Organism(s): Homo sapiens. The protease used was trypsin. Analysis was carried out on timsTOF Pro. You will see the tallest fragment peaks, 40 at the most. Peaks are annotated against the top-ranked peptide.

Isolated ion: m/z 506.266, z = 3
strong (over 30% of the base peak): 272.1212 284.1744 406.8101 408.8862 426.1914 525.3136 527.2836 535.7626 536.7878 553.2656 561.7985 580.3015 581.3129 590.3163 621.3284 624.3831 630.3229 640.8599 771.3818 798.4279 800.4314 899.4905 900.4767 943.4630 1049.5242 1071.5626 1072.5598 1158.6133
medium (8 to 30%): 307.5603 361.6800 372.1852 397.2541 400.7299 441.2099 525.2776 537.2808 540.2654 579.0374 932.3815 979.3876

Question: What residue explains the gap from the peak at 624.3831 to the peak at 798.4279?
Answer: Observed difference: 174.0448. Matching residue: cysteine (C) with propionamide. Residue mass: 174.0463.

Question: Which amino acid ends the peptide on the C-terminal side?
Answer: K (lysine).

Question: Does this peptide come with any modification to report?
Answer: Yes (propionamide on C9).

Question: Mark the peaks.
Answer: 284.1744 = y2, 397.2541 = y3, 525.3136 = y4, 527.2836 = y9-H2O++, 621.3284 = y11-H2O++, 624.3831 = y5, 630.3229 = y11++, 798.4279 = y6, 899.4905 = y7, 1071.5626 = y9, 1072.5598 = y9 13C, 1158.6133 = y10

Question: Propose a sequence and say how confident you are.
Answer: GTVTSTATC(pam)VQLHK
Estimated confidence: 99%

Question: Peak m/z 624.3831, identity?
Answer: The signal at m/z 624.3831 is annotated y5: the last 5 residues (VQLHK), charge 1+.

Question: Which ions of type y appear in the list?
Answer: y2, y3, y4, y5, y6, y7, y9, y10 and y11.

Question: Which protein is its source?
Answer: Disco-interacting protein 2 homolog A (DIP2A, Q14689), residues 1011 to 1024.

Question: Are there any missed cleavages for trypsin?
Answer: Zero.